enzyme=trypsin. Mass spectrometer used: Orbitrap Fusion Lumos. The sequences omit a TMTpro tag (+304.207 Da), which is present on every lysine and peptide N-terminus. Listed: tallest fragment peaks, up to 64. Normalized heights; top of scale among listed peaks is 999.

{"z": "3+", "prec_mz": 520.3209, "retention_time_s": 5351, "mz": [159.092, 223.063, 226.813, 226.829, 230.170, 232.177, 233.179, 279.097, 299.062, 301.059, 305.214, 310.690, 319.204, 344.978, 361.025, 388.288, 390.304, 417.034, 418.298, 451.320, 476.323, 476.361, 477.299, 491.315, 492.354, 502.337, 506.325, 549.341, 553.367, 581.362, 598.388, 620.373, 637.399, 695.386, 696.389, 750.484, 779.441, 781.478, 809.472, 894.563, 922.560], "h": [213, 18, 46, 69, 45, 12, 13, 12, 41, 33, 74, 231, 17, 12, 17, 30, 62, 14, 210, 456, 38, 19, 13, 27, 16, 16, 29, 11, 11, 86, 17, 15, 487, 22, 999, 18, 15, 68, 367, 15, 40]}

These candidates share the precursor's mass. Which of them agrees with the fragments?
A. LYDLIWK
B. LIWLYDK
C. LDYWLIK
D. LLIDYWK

Option A, LYDLIWK.

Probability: 98%
Identified fragments: 696.39 = b3; 637.40 = y2; 451.32 = y1; 809.47 = b4; 310.69 = y2-NH3 2+; 159.09 = Imm-W; 418.30 = b1; 581.36 = b2; 305.21 = intact tag; 781.48 = a4; 390.30 = a1; 922.56 = b5; 750.48 = y3; 319.20 = y2 2+; 894.56 = a5; 620.37 = y2-NH3; 279.10 = YD internal; 553.37 = a2